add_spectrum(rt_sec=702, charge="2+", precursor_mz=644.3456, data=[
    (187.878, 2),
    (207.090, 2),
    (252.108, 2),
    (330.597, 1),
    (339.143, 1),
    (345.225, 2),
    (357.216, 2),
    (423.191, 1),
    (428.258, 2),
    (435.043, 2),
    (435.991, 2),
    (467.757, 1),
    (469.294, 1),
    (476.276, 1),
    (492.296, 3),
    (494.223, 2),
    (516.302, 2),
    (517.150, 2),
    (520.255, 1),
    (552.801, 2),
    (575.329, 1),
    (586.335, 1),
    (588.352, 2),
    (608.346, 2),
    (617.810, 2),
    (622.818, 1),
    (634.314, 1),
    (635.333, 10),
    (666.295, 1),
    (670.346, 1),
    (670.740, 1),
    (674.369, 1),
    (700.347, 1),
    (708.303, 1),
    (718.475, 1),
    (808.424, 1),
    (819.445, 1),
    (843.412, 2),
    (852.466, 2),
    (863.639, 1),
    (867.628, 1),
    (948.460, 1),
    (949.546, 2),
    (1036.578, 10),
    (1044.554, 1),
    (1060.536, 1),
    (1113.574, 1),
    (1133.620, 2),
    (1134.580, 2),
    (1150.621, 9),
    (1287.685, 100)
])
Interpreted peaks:
| m/z | ion |
|---|---|
| 345.225 | y3 |
| 492.296 | y4 |
| 718.475 | y6 |
| 949.546 | y9 |
| 1036.578 | y10 |
| 1150.621 | y11 |
| 252.108 | b2 |
| 339.143 | b3 |
| 1113.574 | b11 |
| 588.352 | y5-NH3 |
| 666.295 | b7-NH3 |
| 520.255 | b10-NH3++ |
| 635.333 | precursor-H2O++ |
| 1287.685 | precursor |
Peptide call: HNSSGSILFLGR (confidence 99%)
Mods: none
Chemical formula: C56H90N18O17
Calculated mass: 1286.6731 Da
Precursor mass error: +2.7 ppm
Cleavages seen: 7 of 11
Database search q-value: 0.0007
Species: Homo sapiens
Measured neutral mass: 1286.677 Da
Stretches of unproven order: S4-S6, L10-G11

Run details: The biological material was derived from Homo sapiens. Digestion was done with trypsin. Instrument and fragmentation method: timsTOF Pro, CID.